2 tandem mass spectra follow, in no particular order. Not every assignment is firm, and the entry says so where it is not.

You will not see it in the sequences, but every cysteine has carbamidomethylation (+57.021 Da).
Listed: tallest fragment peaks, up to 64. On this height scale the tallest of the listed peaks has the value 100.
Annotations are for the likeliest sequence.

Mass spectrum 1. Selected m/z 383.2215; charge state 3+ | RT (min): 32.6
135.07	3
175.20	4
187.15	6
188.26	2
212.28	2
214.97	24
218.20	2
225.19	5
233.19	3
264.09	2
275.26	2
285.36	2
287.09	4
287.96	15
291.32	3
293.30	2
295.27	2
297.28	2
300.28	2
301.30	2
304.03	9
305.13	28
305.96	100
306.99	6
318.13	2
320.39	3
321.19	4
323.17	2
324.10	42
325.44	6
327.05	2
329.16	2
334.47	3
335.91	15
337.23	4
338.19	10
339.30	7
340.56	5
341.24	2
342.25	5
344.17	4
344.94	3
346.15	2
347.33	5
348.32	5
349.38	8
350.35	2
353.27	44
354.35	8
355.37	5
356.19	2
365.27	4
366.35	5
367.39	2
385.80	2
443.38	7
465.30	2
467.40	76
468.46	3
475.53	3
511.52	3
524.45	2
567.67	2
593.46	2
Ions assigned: y1 (175.20), y2 (287.96), y8++ (467.40), b2 (214.97), a2 (187.15), a3 (300.28), b6-H2O++ or b6-NH3++ (305.13)
Sequence: TILIQGSM(+15.99)LR
Certainty: 80%
Also possible: anything else, 20%
Measured neutral mass: 1146.643 Da

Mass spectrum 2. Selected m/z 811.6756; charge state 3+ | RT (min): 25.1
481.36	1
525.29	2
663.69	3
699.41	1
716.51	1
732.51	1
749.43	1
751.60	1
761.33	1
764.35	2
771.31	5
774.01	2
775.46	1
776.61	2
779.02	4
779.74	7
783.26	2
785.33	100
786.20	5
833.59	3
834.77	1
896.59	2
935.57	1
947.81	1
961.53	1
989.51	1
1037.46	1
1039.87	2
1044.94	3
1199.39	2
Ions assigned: y19+++ (663.69), b7 (785.33), b7 isotope (786.20)
Sequence: (-17.03)-QEM(+15.99)GRSPVDSLSSSSSSYDGSDR
Certainty: 60%
Also possible: anything else, 40%
Measured neutral mass: 2432.005 Da

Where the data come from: The analysed material came from Mus musculus. Recorded for this sample: strain: E14; material: embryonic stem cells; extract: formaldehyde cross-linked FLAG affinity purification eluate, all gel bands. Digestion enzyme: trypsin. Instrument = LTQ Orbitrap Velos; fragmentation = CID. Low-resolution MS/MS; allow 0.5 m/z on fragment masses.